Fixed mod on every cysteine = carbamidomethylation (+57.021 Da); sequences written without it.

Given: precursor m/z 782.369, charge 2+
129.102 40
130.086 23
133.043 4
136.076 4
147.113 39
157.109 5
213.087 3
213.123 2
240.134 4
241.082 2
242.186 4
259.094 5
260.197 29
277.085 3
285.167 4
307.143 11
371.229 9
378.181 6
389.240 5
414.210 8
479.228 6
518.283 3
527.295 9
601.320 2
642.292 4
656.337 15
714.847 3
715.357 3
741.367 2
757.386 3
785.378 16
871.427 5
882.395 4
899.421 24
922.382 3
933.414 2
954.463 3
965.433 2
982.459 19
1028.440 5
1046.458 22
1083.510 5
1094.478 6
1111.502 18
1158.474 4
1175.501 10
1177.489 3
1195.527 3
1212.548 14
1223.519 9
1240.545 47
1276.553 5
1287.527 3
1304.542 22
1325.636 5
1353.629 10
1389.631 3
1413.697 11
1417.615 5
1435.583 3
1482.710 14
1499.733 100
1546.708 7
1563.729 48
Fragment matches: {"y_1": 147.113, "y_2": 260.197, "y_3": 389.240, "y_4": 518.283, "b_2": 285.167, "b_3": 414.210, "b_4": 527.295, "b_5": 656.337, "b_6": 785.378, "b_7": 899.421, "b_8": 1046.458, "b_9": 1175.501, "b_10": 1304.542, "b_11": 1417.615, "y_1-H2O": 129.102, "y_1-NH3": 130.086, "y_2-H2O": 242.186, "y_3-H2O": 371.229, "y_5-CH4SO": 601.320, "y_6-CH4SO": 715.357, "y_11-H2O": 1389.631, "b_7-NH3": 882.395, "b_8-CH4SO": 982.459, "b_8-H2O": 1028.440, "b_9-CH4SO": 1111.502, "b_9-NH3": 1158.474, "b_10-CH4SO": 1240.545, "b_10-NH3": 1287.527, "b_11-CH4SO": 1353.629, "a_6": 757.386, "a_7": 871.427, "a_10": 1276.553, "p": 1563.729}
Best match: RQELEENM(+15.99)EEIK
Chance of being right: 99%
Chemical formula: C63H106N18O26S; Monoisotopic mass: 1562.7246 Da; Intensity explained: 65%; Bonds covered: 10 of 11; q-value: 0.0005; Residues the ladder does not order: R1-Q2

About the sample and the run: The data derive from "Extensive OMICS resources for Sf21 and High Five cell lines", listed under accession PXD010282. The study's record names Spodoptera frugiperda and Trichoplusia ni. The sample: strain: Sf21; material: cells; extract: tryptic peptides, high pH reversed-phase prefractionated; method: MaxQuant Andromeda peak list, HCD FTMS. The protease here was trypsin. Fragments with a clear isotope pattern were recalculated as singly charged ions.